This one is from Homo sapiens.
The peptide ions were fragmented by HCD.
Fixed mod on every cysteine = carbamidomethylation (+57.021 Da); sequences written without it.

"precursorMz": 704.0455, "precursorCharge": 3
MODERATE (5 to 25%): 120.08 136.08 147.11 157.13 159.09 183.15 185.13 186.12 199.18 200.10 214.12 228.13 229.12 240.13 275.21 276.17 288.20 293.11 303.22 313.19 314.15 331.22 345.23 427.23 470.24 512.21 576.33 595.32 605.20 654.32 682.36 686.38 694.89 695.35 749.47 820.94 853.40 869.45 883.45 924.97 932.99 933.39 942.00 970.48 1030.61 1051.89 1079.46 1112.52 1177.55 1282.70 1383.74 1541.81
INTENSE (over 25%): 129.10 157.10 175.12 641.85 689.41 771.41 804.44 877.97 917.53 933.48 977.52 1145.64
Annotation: 129.10 [a1]; 175.12 [y1]; 771.41 [y13^2]; 1145.64 [y9]; 689.41 [y5]; 641.85 [y10^2]; 157.10 [b1]; 933.48 [y16-NH3^2]; 804.44 [y6]; 977.52 [y17^2]; 917.53 [y7]; 877.97 [y15^2]; 1282.70 [y10]; 1030.61 [y8]; 576.33 [y4]; 1541.81 [y13]; 214.12 [int NV]; 200.10 [int AQ]; 820.94 [y14^2]; 228.13 [b2]; 1383.74 [y11]; 314.15 [int AQN]; 869.45 [y15-NH3^2]; 932.99 [y16-H2O^2]; 470.24 [b4]; 942.00 [y16^2]; 303.22 [y2]; 186.12 [int NV-CO]; 229.12 [int DL]
Putative IDs:
* [+43.0058]-LAQNVGTTHDLLDICLKR	confident, 99%
Molecular formula: C89H152N28O29S | Calculated mass: 2109.1001 Da | Error: +6.9 ppm | Taxon: Homo sapiens | Precursor neutral mass: 2109.115 Da